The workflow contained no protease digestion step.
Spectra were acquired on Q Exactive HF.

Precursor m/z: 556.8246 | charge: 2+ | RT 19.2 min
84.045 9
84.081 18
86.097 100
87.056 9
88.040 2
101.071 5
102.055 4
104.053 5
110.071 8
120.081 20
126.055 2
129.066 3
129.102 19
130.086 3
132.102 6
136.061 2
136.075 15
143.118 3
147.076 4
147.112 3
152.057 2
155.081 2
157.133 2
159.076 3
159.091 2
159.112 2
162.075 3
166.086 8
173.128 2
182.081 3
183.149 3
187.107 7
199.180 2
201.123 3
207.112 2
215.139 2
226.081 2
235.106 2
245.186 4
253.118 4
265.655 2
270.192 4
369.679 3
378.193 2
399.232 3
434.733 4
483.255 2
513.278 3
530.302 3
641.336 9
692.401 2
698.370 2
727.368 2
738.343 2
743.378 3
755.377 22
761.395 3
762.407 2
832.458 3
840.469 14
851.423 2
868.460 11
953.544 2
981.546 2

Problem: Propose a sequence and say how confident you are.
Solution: RLENQNLLI (99%)

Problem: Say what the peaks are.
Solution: E-H2O immonium = 84.045; L/I immonium = 86.097; N immonium = 87.056; Q immonium = 101.071; E immonium = 102.055; y1 = 132.102; y2 = 245.186; b2 = 270.192; b6-NH3(2+) = 369.679; b6(2+) = 378.193; b3 = 399.232; b7(2+) = 434.733; b4 = 513.278; b5 = 641.336; b6 = 755.377; a7 = 840.469; b7 = 868.460; a8 = 953.544; b8 = 981.546

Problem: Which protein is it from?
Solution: GRIP and coiled-coil domain-containing protein 2 (GCC2, Q8IWJ2), residues 872 to 880.